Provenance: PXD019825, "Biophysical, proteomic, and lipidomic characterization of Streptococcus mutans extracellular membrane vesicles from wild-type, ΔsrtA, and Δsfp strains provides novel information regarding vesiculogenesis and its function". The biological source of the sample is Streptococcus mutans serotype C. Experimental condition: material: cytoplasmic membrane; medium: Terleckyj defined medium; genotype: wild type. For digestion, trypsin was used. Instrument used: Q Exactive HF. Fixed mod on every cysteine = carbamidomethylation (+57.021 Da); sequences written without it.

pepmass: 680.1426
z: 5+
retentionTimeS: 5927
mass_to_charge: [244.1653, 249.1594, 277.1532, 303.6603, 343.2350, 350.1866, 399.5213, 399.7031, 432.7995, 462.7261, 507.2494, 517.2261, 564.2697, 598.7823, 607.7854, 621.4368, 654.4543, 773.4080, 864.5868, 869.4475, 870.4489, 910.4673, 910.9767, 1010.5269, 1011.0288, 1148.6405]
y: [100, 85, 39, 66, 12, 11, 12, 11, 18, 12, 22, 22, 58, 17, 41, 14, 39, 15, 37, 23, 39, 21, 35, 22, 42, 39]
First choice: HAGGGHPLASGANSYSLAENEDIYQELKNLLK
Match probability: 90%
Competing matches: nothing close
Mass error: +0.6 ppm
Species: Streptococcus mutans
Precursor neutral mass: 3395.677 Da
Residues whose order the peaks leave open: H1-H6, P7-A9, S10-A12, S16-L17, A18-K28, N29-K32
Assigned peaks: 244.1653 -> y4++; 910.4673 -> y15++; 1010.5269 -> y17++ +SL; 517.2261 -> b6+; 399.7031 -> b9++ +PLA; 507.2494 -> b12++ +SGA; 564.2697 -> b13++ +N; 607.7854 -> b14++ +S; 462.7261 -> b11-H2O++; 598.7823 -> b14-H2O++; 910.9767 -> y15++ iso1; 1011.0288 -> y17++ iso1